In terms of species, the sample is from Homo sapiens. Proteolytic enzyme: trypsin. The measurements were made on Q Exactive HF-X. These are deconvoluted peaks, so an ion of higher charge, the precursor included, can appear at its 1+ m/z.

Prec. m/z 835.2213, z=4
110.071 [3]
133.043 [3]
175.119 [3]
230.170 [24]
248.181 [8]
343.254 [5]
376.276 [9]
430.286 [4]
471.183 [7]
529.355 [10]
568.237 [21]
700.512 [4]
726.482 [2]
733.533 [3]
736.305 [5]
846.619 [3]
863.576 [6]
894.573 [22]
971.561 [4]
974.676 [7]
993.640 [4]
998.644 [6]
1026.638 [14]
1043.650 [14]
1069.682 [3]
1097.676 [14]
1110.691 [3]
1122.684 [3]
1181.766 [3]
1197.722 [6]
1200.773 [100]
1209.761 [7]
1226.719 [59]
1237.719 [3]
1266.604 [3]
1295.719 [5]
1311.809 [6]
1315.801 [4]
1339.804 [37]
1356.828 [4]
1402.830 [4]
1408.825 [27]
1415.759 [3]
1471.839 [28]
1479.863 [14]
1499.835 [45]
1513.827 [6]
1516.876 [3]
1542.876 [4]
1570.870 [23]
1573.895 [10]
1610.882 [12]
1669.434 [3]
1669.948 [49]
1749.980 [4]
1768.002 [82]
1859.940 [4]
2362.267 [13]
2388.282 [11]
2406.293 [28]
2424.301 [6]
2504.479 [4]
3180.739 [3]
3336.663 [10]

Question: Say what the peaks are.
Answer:
y1: 376.276
y2: 733.533
y3: 846.619
y4: 974.676
y6: 1200.773
y7: 1315.801
y8: 1402.830
y9: 1516.876
y10: 1573.895
y12: 1768.002
b1: 343.254
b2: 700.512
b3: 863.576
b4: 1026.638
b5: 1097.676
b6: 1226.719
b7: 1339.804
b8: 1499.835
b9: 1570.870
y12-H2O: 1749.980
a4: 998.644
a5: 1069.682
a7: 1311.809
a8: 1471.839
a9: 1542.876
precursor^2: 1669.434
internal PGNSD: 471.183
internal PPGNSD: 568.237
Imm-C(cam): 133.043
intact tag: 230.170

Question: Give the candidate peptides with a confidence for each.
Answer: {"[+229.1629]-IK[+229.1629]YYAELC[+57.0215]APPGNSDPEQLK[+229.1629]K[+229.1629]": 0.99}

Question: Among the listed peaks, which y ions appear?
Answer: y1, y2, y3, y4, y6, y7, y8, y9, y10 and y12.

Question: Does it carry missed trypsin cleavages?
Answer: After K2 and K20; 2 in total.